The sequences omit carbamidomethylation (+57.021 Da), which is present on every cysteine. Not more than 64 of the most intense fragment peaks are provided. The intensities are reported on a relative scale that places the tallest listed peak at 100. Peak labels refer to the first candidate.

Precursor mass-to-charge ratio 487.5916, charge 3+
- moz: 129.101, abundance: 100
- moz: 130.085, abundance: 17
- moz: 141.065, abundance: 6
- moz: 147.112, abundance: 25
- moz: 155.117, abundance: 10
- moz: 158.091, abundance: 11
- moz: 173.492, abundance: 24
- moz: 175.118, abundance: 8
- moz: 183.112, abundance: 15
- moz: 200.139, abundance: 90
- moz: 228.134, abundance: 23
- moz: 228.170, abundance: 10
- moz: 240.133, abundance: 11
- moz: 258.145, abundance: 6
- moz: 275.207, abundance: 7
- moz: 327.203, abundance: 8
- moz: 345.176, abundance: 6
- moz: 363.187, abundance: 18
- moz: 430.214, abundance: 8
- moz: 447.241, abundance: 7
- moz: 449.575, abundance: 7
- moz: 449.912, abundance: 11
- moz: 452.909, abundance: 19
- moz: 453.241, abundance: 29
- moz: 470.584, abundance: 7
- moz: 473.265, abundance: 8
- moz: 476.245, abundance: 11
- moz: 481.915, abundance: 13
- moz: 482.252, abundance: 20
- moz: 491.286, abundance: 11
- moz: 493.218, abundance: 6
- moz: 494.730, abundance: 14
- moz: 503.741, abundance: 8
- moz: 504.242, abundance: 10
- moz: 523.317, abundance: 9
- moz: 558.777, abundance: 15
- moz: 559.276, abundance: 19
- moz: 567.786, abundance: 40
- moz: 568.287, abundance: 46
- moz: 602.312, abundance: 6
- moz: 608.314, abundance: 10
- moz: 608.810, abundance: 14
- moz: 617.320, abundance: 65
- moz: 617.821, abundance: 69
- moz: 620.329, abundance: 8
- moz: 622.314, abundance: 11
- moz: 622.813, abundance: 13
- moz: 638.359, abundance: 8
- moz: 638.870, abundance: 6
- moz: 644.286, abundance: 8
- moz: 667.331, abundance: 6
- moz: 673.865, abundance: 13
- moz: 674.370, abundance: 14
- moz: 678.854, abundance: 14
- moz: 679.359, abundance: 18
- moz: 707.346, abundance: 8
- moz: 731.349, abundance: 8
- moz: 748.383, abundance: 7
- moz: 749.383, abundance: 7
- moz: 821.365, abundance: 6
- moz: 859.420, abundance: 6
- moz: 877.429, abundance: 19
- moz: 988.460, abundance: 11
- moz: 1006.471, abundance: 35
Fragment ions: y1+ (147.112), y3+ (363.187), y4+ (491.286), y5+ (620.329), y6+ (748.383), y7+ (877.429), y8+ (1006.471), y8++ (503.741), y9++ (567.786), y10++ (617.320), y11++ (673.865), y11+++ (449.575), b2+ (228.134), b3+ (327.203), y1-H2O+ (129.101), y1-NH3+ (130.085), y2-H2O+ (258.145), y3-H2O+ (345.176), y4-H2O+ (473.265), y5-H2O+ (602.312), y6-NH3+ (731.349), y7-H2O+ (859.420), y7-H2O++ (430.214), y8-H2O+ (988.460), y8-H2O++ (494.730), y9-H2O++ (558.777), y9-NH3++ (559.276), y10-H2O++ (608.314), y10-NH3++ (608.810), a2+ (200.139), precursor-NH3+++ (481.915), internal-VK (228.170), y11+++ isotope (449.912), precursor-NH3+++ isotope (482.252), y8++ isotope (504.242), y9++ isotope (568.287), y10++ isotope (617.821), y11++ isotope (674.370)
Plausible peptides:
1) NLVKEEQEKSEK: almost certain, 99%
Modified residues: none
Calculated monoisotopic mass: 1459.7518 Da
Precursor mass error: +0.8 ppm
Explained intensity: 74%

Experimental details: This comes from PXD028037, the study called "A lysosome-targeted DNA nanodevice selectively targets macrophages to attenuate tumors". Origin (species): Mus musculus. The peptides result from digestion with trypsin. How were the spectra acquired? On Orbitrap Fusion Lumos, using HCD.